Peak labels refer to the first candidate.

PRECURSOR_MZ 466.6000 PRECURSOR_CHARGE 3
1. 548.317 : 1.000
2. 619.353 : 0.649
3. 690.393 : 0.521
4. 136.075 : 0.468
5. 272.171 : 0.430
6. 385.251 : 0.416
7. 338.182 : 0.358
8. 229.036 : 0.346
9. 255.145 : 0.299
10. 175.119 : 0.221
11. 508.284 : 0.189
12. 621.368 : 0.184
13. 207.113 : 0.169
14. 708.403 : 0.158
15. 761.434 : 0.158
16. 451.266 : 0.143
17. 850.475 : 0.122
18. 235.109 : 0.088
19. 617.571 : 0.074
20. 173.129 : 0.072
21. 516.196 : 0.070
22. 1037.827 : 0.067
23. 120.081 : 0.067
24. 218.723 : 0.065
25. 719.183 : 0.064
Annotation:
  175.119 y1 +R
  272.171 y2 +P
  385.251 y3 +L
  548.317 y4 +Y
  619.353 y5 +A
  690.393 y6 +A
  338.182 b3 +SLH
  451.266 b4 +I
  508.284 b5 +G
  621.368 b6 +L
  708.403 b7 +S
  850.475 b9 +AA
  255.145 y2-NH3
  761.434 b8-H2O
  173.129 a2
  207.113 int(AY-CO)
  235.109 int(AY)
  136.075 imm Y
Plausible peptides:
#1 SLHIGLSAAYLPR | 99%
Molecular formula: C64H104N18O17; Matched intensity: 88%; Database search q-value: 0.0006; Protein: Protein mono-ADP-ribosyltransferase PARP4 (PARP4, Q9UKK3); Location: 830-842; Species: Homo sapiens; Precursor neutral mass: 1396.778 Da; Cleavage: one end was not made by the enzyme; Order taken from the database: S1-H3

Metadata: The sample derives from Homo sapiens. Recorded for this sample: material: frontal cortex; clinical group: Alzheimer's disease. Enzymatic digestion was performed using trypsin. Recorded with HCD fragmentation (instrument: Orbitrap Eclipse).